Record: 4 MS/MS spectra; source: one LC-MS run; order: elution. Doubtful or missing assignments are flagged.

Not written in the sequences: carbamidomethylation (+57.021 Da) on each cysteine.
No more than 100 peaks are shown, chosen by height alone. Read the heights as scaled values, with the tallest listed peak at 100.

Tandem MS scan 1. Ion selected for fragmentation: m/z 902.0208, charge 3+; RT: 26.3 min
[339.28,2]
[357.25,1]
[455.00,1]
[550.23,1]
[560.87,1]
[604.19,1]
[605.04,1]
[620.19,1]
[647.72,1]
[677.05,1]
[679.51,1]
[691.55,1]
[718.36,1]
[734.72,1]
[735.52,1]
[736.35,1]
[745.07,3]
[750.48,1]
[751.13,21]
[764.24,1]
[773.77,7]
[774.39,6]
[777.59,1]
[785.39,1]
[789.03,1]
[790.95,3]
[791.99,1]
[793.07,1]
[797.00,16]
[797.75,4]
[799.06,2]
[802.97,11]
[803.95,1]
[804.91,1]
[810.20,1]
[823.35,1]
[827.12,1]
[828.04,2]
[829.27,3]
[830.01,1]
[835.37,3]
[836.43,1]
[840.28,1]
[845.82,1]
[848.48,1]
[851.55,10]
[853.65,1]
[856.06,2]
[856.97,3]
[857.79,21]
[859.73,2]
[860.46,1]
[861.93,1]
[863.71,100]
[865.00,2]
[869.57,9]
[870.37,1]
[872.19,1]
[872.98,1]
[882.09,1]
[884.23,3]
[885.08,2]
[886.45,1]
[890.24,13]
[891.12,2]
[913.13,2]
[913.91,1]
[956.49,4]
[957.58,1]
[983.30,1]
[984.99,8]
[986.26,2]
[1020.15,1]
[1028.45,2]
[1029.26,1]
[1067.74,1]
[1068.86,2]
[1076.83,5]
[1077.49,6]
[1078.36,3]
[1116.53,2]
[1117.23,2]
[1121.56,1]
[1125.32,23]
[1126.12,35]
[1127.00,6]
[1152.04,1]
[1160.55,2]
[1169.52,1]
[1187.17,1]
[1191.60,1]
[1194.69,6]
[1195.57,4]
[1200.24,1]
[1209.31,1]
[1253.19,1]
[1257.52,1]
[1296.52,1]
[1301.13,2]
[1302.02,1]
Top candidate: LSSS[+79.9663]PPSGSGGGGGASSSSHCSGESQCR
Chance of being right: 50%
Other contenders: LS[+79.9663]SSPPSGSGGGGGASSSSHCSGESQCR (confidence 20%); LSS[+79.9663]SPPSGSGGGGGASSSSHCSGESQCR (confidence 15%)
Neutral mass: 2703.041 Da
Interpreted peaks for the leading candidate: 751.13 -> y24^3, 773.77 -> y25-98^3, 802.97 -> y26-98^3, 835.37 -> y26^3, 869.57 -> precursor-98^3, 884.23 -> y18^2, 956.49 -> y20^2, 984.99 -> y21^2 or b22^2, 1028.45 -> y22^2, 1076.83 -> y23^2, 1116.53 -> y24-18^2, 1125.32 -> y24^2

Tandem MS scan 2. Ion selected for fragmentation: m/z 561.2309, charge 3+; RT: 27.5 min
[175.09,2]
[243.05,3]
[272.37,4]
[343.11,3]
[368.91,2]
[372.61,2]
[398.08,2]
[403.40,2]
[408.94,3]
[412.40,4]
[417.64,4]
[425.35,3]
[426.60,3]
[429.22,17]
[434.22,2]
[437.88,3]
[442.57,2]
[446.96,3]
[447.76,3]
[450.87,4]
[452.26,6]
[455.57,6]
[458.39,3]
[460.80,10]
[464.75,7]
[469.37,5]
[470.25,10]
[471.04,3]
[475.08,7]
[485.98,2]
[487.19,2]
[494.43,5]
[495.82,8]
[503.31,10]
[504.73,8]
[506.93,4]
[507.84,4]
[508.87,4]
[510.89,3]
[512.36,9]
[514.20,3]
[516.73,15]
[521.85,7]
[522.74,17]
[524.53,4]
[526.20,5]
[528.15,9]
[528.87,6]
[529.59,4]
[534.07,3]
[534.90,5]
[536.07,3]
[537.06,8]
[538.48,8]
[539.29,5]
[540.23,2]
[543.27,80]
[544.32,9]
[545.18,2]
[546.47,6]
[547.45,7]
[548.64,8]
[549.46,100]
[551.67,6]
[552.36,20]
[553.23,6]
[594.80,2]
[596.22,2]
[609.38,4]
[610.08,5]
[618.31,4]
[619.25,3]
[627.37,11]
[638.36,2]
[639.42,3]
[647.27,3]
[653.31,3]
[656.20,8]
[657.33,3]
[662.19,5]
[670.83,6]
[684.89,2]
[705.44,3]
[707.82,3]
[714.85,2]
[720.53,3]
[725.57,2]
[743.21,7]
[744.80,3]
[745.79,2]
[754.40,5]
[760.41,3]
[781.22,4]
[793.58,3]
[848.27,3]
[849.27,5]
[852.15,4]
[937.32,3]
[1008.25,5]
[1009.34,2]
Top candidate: SSS[+79.9663]PRGEASSLNGESH
Chance of being right: 95%
Monoisotopic mass: 1680.6741 Da
Neutral mass: 1680.671 Da
Stretches of unproven order: S3-E7, A8-S9, G13-E14, S15-H16
Interpreted peaks: 175.09 -> b2, 243.05 -> y2, 429.22 -> y4, 464.75 -> b10-98^2, 470.25 -> b9^2, 503.31 -> y14^3, 504.73 -> b10-18^2, 543.27 -> y5, 627.37 -> b12^2, 656.20 -> y6, 657.33 -> y6 M+1, 714.85 -> b15-98^2, 743.21 -> y7, 781.22 -> b7

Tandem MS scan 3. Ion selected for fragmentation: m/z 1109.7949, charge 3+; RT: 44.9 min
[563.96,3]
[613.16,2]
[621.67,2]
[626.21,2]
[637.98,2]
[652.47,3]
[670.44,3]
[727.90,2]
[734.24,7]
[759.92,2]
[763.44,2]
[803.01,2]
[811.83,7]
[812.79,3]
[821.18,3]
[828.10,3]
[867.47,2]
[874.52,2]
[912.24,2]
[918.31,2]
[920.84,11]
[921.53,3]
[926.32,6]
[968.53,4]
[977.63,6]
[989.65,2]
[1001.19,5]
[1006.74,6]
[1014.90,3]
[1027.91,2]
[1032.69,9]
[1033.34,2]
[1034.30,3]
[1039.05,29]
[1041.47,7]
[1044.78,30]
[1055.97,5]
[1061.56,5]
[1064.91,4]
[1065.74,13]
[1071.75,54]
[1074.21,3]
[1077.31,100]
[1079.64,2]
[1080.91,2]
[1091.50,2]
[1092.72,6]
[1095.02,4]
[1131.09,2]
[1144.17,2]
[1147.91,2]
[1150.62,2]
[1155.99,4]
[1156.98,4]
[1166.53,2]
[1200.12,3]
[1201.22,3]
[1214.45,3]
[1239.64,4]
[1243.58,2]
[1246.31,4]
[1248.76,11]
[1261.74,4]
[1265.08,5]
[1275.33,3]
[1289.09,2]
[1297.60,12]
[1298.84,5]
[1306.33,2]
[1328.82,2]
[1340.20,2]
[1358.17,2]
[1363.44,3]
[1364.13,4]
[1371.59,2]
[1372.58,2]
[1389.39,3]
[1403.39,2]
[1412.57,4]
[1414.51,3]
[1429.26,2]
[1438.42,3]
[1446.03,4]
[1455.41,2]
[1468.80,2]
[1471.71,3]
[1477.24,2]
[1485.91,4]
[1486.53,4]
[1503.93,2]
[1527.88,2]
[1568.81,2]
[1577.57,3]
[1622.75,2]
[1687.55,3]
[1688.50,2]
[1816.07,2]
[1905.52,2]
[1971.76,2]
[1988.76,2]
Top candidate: DIKFDDS[+79.9663]DTEQIAEEGDDNLANSAS[+79.9663]PSKR
Chance of being right: 50%
Other contenders: DIKFDDSDT[+79.9663]EQIAEEGDDNLANSAS[+79.9663]PSKR (confidence 15%); DIKFDDS[+79.9663]DTEQIAEEGDDNLANSASPS[+79.9663]KR (confidence 10%); DIKFDDS[+79.9663]DTEQIAEEGDDNLANS[+79.9663]ASPSKR (confidence 10%)
Neutral mass: 3326.363 Da
Interpreted peaks for the leading candidate: 563.96 -> y11-98^2, 734.24 -> b6, 918.31 -> b8-98, 920.84 -> y17^2, 926.32 -> y8, 977.63 -> y18^2, 1032.69 -> y19-18^2, 1039.05 -> y28-98^3, 1041.47 -> y19^2, 1065.74 -> y28-18^3, 1071.75 -> y28^3, 1077.31 -> precursor-98^3, 1246.31 -> b10, 1248.76 -> y23-98^2, 1297.60 -> y23^2, 1687.55 -> b14, 1688.50 -> b14 M+1, 1988.76 -> b17

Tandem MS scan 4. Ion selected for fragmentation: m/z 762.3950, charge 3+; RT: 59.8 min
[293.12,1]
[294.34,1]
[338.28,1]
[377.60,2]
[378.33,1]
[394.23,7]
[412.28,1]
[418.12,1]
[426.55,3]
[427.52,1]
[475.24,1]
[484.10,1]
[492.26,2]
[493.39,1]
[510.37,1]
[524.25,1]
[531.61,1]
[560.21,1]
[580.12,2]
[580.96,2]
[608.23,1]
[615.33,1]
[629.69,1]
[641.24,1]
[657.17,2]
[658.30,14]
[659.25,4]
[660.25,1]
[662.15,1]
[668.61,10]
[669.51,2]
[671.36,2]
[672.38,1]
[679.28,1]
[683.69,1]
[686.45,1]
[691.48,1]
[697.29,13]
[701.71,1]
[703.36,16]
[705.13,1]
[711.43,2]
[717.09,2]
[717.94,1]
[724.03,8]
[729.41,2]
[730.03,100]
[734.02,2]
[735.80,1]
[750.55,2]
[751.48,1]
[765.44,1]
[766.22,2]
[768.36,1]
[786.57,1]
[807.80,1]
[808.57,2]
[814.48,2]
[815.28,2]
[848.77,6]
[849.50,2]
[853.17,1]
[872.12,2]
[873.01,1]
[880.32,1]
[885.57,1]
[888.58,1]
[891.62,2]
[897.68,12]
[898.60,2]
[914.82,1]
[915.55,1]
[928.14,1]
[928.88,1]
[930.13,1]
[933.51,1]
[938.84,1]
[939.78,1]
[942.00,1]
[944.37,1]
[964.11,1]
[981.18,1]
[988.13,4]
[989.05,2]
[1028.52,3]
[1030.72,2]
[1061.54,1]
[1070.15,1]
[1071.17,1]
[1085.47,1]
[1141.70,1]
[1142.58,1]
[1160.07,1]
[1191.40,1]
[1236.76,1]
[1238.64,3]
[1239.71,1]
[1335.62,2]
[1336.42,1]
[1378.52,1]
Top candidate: GPRT[+79.9663]PS[+79.9663]PPPPILEDIILGKK
Chance of being right: 99%
Monoisotopic mass: 2284.1633 Da
Neutral mass: 2284.163 Da
Stretches of unproven order: G1-R3, P5-P7, P10-I11, L12-E13, I15-K20
Interpreted peaks: 426.55 -> b8-98^2, 580.12 -> b11-98^2, 658.30 -> b6-98, 659.25 -> b6-98 M+1, 668.61 -> y12^2, 671.36 -> y6, 672.38 -> y6 M+1, 717.09 -> y13^2, 730.03 -> precursor-98^3, 750.55 -> b13^2, 897.68 -> y16^2, 988.13 -> y17^2, 1028.52 -> y9, 1238.64 -> y11, 1239.71 -> y11 M+1, 1335.62 -> y12, 1336.42 -> y12 M+1

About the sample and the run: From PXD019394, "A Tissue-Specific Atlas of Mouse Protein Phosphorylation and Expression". Sample organism: Mus musculus. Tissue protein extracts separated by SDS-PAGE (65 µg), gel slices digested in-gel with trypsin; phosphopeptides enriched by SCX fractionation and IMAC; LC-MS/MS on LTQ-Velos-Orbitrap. Sample details: run type: fraction series; material: testis; extract: phosphopeptides, SCX-IMAC enrichment; fraction: 8. The proteins were cleaved with trypsin. MS2 fragmentation method: CID. Fragments were measured at unit resolution, so match them within 0.5 m/z.